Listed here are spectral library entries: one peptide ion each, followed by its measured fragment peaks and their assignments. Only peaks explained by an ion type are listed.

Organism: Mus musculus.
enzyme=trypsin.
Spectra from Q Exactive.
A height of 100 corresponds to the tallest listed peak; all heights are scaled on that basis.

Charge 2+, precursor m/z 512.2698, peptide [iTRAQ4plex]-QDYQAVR
101.071 : 5 imm. Q
112.087 : 4 imm. R-NH3
136.076 : 11 imm. Y
143.118 : 5 internal-AV-CO
145.109 : 30 intact tag
158.093 : 16 y1-NH3
171.113 : 4 internal-AV
175.119 : 78 y1
245.173 : 9 a1
257.161 : 10 y2-NH3
273.168 : 19 b1
274.188 : 6 y2
292.128 : 10 internal-YQ
328.198 : 8 y3-NH3
345.224 : 9 y3
363.166 : 8 internal-YQA
371.168 : 5 b2-NH3
388.195 : 34 b2
407.156 : 14 internal-DYQ
456.256 : 5 y4-NH3
473.283 : 9 y4
478.194 : 7 internal-DYQA
503.758 : 25 parent-NH3^2+
523.264 : 6 a3
551.259 : 21 b3
636.347 : 100 y5
651.322 : 7 a4
662.291 : 6 b4-NH3
679.318 : 39 b4
733.324 : 9 b5-NH3
734.343 : 6 y6-NH3
750.355 : 29 b5
751.373 : 60 y6
Conf.: secure